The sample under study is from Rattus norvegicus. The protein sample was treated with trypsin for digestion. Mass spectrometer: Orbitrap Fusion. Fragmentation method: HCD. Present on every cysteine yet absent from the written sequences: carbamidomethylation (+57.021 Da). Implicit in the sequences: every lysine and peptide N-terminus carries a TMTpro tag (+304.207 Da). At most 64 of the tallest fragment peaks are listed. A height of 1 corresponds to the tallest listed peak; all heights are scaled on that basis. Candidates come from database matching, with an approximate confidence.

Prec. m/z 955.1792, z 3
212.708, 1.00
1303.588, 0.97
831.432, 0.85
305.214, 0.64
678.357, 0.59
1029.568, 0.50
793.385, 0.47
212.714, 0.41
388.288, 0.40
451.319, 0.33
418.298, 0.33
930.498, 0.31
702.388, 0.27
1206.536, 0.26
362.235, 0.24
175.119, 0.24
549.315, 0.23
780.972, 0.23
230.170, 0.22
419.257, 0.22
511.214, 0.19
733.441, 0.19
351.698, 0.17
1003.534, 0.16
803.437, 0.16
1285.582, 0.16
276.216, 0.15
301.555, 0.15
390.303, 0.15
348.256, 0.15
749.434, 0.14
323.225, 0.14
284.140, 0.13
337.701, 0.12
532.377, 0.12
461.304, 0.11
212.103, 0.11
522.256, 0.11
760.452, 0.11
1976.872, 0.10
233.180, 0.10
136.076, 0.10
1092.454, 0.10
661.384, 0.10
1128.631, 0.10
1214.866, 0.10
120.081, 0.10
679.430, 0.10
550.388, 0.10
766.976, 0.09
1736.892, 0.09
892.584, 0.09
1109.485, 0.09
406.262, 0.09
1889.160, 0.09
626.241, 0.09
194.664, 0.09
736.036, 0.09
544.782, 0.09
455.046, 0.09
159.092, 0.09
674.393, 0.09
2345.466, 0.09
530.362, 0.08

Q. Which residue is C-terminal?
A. It is arginine (R).

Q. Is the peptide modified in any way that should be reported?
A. Modifications to report: none.

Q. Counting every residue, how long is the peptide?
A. Peptide length = 20 residues.

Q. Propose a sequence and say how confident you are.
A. GGPWEVVVKPPNSDDEFLNR - near certain, 99%

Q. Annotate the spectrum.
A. 120.081 -> F immonium, 159.092 -> W immonium, 175.119 -> y(1), 212.103 -> internal PN, 284.140 -> internal PW, 305.214 -> cleaved tag, 362.235 -> b(1), 419.257 -> b(2), 511.214 -> internal PPNSD, 530.362 -> internal KP, 532.377 -> internal VK, 549.315 -> y(4), 626.241 -> internal PPNSDD, 674.393 -> a(4), 678.357 -> y(5), 702.388 -> b(4), 780.972 -> b(9) 2+, 793.385 -> y(6), 803.437 -> a(5), 831.432 -> b(5), 930.498 -> b(6), 1029.568 -> b(7), 1092.454 -> y(9)-NH3, 1109.485 -> y(9), 1128.631 -> b(8), 1206.536 -> y(10), 1285.582 -> y(11)-H2O, 1303.588 -> y(11)